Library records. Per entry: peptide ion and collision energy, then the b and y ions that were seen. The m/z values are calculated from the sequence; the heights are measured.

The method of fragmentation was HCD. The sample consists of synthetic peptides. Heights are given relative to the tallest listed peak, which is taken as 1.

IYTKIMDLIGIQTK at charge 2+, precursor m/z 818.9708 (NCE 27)
'147.113': 0.13 [y1],
'248.160': 0.14 [y2],
'277.155': 0.21 [b2],
'376.219': 0.20 [y3],
'378.202': 0.20 [b3],
'489.303': 0.11 [y4],
'506.297': 0.17 [b4],
'546.325': 0.51 [y5],
'619.381': 0.42 [b5],
'630.373': 0.31 [y11++],
'659.409': 0.22 [y6],
'680.897': 0.79 [y12++],
'745.918': 0.03 [b13++],
'750.422': 0.14 [b6],
'762.429': 0.29 [y13++],
'772.493': 0.31 [y7],
'865.449': 0.20 [b7],
'887.520': 0.33 [y8],
'978.533': 0.13 [b8],
'1018.560': 1.00 [y9],
'1091.617': 0.21 [b9],
'1131.644': 0.76 [y10],
'1148.638': 0.09 [b10],
'1259.739': 0.13 [y11],
'1261.722': 0.10 [b11],
'1360.787': 0.24 [y12],
'1389.781': 0.08 [b12]

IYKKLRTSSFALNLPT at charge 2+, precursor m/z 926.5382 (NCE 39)
'120.066': 0.02 [y1],
'217.118': 1.00 [y2],
'277.155': 0.04 [b2],
'330.202': 0.04 [y3],
'533.345': 0.03 [b4],
'539.324': 0.04 [b9++],
'612.859': 0.08 [b10++],
'646.429': 0.03 [b5],
'648.377': 0.18 [b11++],
'704.919': 0.06 [b12++],
'761.941': 0.03 [b13++],
'802.530': 0.04 [b6],
'1224.710': 0.05 [b10],
'1295.747': 0.12 [b11],
'1408.831': 0.06 [b12],
'1522.874': 0.17 [b13]

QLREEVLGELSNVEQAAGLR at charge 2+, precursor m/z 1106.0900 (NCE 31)
'175.119': 1.00 [y1],
'242.150': 0.44 [b2],
'345.224': 0.08 [y3],
'398.251': 0.18 [b3],
'416.262': 0.11 [y4],
'487.299': 0.11 [y5],
'527.294': 0.19 [b4],
'615.357': 0.69 [y6],
'656.336': 0.37 [b5],
'684.859': 0.09 [b12++],
'744.400': 0.17 [y7],
'755.405': 0.13 [b6],
'868.489': 0.19 [b7],
'898.463': 0.08 [b16++],
'925.510': 0.13 [b8],
'933.981': 0.07 [b17++],
'957.511': 0.13 [y9],
'985.519': 0.14 [y18++],
'1042.061': 0.13 [y19++],
'1044.543': 0.34 [y10],
'1054.553': 0.38 [b9],
'1157.627': 0.46 [y11],
'1254.669': 0.10 [b11],
'1286.670': 0.11 [y12],
'1343.691': 0.64 [y13],
'1456.775': 0.46 [y14],
'1467.780': 0.10 [b13],
'1555.844': 0.33 [y15],
'1596.823': 0.35 [b14],
'1813.929': 0.23 [y17]

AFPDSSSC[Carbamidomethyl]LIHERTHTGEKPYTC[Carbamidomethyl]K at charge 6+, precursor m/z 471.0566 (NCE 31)
'147.113': 0.60 [y1],
'219.113': 0.51 [b2],
'307.143': 0.34 [y2],
'316.166': 0.14 [b3],
'334.657': 0.68 [y5++],
'408.191': 0.22 [y3],
'431.193': 0.13 [b4],
'493.245': 0.25 [y12+++],
'536.260': 0.25 [y13+++],
'542.261': 0.15 [y9++],
'571.254': 0.27 [y4],
'581.946': 1.00 [y14+++],
'613.953': 0.13 [b16+++],
'619.641': 0.46 [y15+++],
'657.335': 0.51 [y16+++],
'668.307': 0.62 [y5],
'710.679': 0.21 [y17+++],
'739.690': 0.24 [y18+++],
'768.700': 0.14 [y19+++],
'803.886': 0.14 [y13++],
'872.415': 0.21 [y14++],
'928.957': 0.12 [y15++]

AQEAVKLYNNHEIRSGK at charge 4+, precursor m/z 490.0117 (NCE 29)
'147.113': 0.13 [y1],
'200.103': 0.30 [b2],
'204.134': 0.04 [y2],
'276.156': 0.03 [y7+++],
'280.679': 0.03 [y5++],
'291.166': 0.01 [y3],
'314.170': 0.01 [y8+++],
'314.177': 0.01 [b6++],
'329.146': 0.04 [b3],
'345.201': 0.01 [y6++],
'400.183': 0.01 [b4],
'413.730': 0.09 [y7++],
'444.234': 0.03 [y11+++],
'447.267': 0.03 [y4],
'470.752': 0.05 [y8++],
'486.932': 0.12 [y12+++],
'504.260': 0.01 [b13+++],
'519.955': 0.06 [y13+++],
'527.773': 0.08 [y9++],
'543.634': 0.29 [y14+++],
'560.352': 0.10 [y5],
'586.648': 1.00 [y15+++],
'604.311': 0.02 [b16+++],
'609.305': 0.18 [y10++],
'627.346': 0.01 [b6],
'629.334': 0.11 [y16+++],
'665.847': 0.26 [y11++],
'689.394': 0.09 [y6],
'729.894': 0.18 [y12++],
'779.428': 0.05 [y13++],
'814.947': 0.03 [y14++],
'826.453': 0.02 [y7]

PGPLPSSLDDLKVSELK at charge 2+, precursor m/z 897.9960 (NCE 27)
'147.113': 0.16 [y1],
'155.081': 0.07 [b2],
'252.134': 0.16 [b3],
'260.197': 0.16 [y2],
'365.218': 0.41 [b4],
'476.271': 0.08 [y4],
'715.891': 0.31 [y13++],
'768.401': 0.28 [b15++],
'816.519': 0.08 [y7],
'820.959': 0.24 [y15++],
'824.943': 0.22 [b16++],
'849.470': 0.20 [y16++],
'1333.721': 0.06 [y12],
'1430.774': 1.00 [y13]

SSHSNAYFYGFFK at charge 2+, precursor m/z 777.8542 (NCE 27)
'147.113': 0.35 [y1],
'294.181': 0.38 [y2],
'312.130': 0.32 [b3],
'399.162': 0.19 [b4],
'498.271': 0.23 [y4],
'584.242': 0.21 [b6],
'661.334': 0.26 [y5],
'690.822': 1.00 [y11++],
'734.338': 0.18 [y12++],
'808.403': 0.27 [y6],
'894.374': 0.23 [b8],
'971.466': 0.43 [y7],
'1042.503': 0.27 [y8],
'1156.546': 0.39 [y9],
'1243.578': 0.71 [y10],
'1261.527': 0.20 [b11]

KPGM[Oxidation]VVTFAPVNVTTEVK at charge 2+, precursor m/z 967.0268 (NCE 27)
'147.113': 0.21 [y1],
'226.155': 0.48 [b2],
'246.181': 0.56 [y2],
'375.224': 0.19 [y3],
'430.212': 0.12 [b4],
'476.271': 0.36 [y4],
'522.781': 0.13 [b10++],
'529.280': 0.22 [b5],
'572.315': 0.06 [b11++],
'577.319': 0.43 [y5],
'628.349': 0.38 [b6],
'629.337': 0.55 [b12++],
'676.388': 0.06 [y6],
'678.871': 0.73 [b13++],
'729.395': 0.45 [b14++],
'729.396': 0.45 [b7],
'790.430': 0.21 [y7],
'844.440': 0.36 [b16++],
'854.453': 0.05 [y16++],
'876.465': 0.36 [b8],
'893.974': 0.21 [b17++],
'902.979': 0.72 [y17++],
'947.502': 0.84 [b9],
'986.552': 1.00 [y9],
'1057.589': 0.63 [y10],
'1143.623': 0.23 [b11],
'1204.657': 0.36 [y11],
'1257.666': 0.17 [b12],
'1305.705': 0.61 [y12],
'1356.734': 0.21 [b13],
'1404.773': 0.32 [y13],
'1503.842': 0.11 [y14],
'1687.872': 0.13 [b16],
'1707.899': 0.10 [y16],
'1786.941': 0.07 [b17]

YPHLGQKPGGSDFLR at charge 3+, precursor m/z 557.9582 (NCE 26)
'175.119': 0.18 [y1],
'261.123': 0.27 [b2],
'398.182': 0.15 [b3],
'424.717': 1.00 [y8++],
'435.271': 0.14 [y3],
'488.764': 0.14 [y9++],
'511.266': 0.16 [b4],
'550.298': 0.07 [y4],
'581.304': 0.81 [y11++],
'637.846': 0.70 [y12++],
'694.352': 0.09 [y6],
'696.346': 0.15 [b6],
'706.376': 0.95 [y13++],
'751.373': 0.19 [y7],
'754.902': 0.14 [y14++],
'824.441': 0.09 [b7],
'848.426': 0.76 [y8]

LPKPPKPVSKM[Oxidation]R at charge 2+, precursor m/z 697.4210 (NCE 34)
'175.119': 0.09 [y1],
'211.144': 0.13 [b2],
'339.239': 0.20 [b3],
'367.205': 0.02 [y6++],
'431.252': 0.04 [y7++],
'436.292': 0.06 [b4],
'479.779': 0.07 [y8++],
'528.305': 1.00 [y9++],
'592.353': 0.14 [y10++],
'640.879': 0.09 [y11++],
'733.403': 0.11 [y6],
'958.550': 0.12 [y8],
'1055.603': 0.34 [y9],
'1183.698': 0.07 [y10]

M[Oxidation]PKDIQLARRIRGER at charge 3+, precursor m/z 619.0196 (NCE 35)
'175.119': 0.98 [y1],
'181.095': 0.15 [y3++],
'245.095': 0.05 [b2],
'304.162': 0.03 [y2],
'315.688': 0.02 [y5++],
'361.183': 0.06 [y3],
'373.190': 0.02 [b3],
'393.738': 0.04 [y6++],
'471.789': 0.02 [y7++],
'488.217': 0.12 [b4],
'507.307': 0.02 [y8++],
'517.284': 0.01 [y4],
'563.849': 0.03 [y9++],
'601.301': 0.03 [b5],
'613.345': 1.00 [b10++],
'627.879': 0.04 [y10++],
'630.368': 0.04 [y5],
'684.421': 0.25 [y11++],
'741.934': 0.18 [y12++],
'776.449': 0.12 [b13++],
'786.469': 0.05 [y6],
'805.982': 0.14 [y13++],
'840.970': 0.11 [b14++],
'842.444': 0.02 [b7],
'854.508': 0.09 [y14++]